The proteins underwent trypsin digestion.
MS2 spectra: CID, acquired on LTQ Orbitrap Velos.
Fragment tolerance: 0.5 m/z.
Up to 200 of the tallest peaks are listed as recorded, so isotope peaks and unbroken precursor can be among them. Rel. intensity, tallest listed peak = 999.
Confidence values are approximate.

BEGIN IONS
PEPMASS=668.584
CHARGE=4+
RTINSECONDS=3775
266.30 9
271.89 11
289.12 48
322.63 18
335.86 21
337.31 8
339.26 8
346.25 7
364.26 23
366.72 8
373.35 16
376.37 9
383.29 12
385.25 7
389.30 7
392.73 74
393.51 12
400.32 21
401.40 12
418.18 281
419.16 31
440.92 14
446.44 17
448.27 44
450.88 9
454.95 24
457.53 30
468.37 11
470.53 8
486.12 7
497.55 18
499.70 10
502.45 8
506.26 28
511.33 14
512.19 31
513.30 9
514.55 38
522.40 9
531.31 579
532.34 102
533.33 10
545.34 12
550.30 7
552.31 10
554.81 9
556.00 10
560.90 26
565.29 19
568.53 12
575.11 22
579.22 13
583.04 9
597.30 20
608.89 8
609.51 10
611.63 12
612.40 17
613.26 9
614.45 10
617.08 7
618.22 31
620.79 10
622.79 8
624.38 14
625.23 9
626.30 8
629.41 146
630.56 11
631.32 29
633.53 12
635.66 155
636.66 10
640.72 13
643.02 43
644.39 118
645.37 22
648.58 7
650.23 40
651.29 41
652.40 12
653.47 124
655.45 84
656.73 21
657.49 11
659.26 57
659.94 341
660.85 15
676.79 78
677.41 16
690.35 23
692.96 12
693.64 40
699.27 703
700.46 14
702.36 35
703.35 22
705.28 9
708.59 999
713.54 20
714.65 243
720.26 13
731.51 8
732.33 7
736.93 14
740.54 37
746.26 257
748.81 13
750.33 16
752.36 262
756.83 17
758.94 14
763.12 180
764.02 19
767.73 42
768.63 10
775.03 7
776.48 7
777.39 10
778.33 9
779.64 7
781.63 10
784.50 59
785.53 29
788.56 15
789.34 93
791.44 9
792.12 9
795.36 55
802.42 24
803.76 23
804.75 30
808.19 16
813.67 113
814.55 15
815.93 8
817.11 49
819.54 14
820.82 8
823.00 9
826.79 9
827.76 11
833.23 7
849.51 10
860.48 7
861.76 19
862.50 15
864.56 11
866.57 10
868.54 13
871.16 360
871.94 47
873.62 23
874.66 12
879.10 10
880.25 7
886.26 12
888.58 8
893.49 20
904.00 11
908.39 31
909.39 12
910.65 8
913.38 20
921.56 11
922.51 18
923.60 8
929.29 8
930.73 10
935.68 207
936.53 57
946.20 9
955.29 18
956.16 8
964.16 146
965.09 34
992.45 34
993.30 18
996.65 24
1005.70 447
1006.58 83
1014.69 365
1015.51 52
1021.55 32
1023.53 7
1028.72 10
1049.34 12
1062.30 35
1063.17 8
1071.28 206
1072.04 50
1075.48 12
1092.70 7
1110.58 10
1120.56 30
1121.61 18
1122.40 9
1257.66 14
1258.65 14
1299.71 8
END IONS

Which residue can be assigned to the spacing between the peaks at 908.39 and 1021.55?
Spacing 113.16 -> leucine or isoleucine (L/I), residue mass 113.08.

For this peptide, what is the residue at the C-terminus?
Arginine (R)

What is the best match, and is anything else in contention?
  DRDYINMIVHPAVTDEGTLIENR | almost certain, 99%

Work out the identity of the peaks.
- y4, 531.31
- b18^2+, 1014.69
- b15^2+, 871.16
- y3, 418.18
- b20^3+, 752.36
- b19^3+, 714.65
- b16^2+, 935.68
- b19^2+, 1071.28
- b13^2+, 763.12
- b10^2+, 629.41
- b17^2+, 964.16
- y5, 644.39
- b14^2+, 813.67
- y4 isotope, 532.34
- y7-H2O, 784.50
- y2, 289.12
- b8, 1021.55
- y3 isotope, 419.16
- b7, 908.39
- b9, 1120.56
- y7, 802.42
- b9 isotope, 1121.61
- b7 isotope, 909.39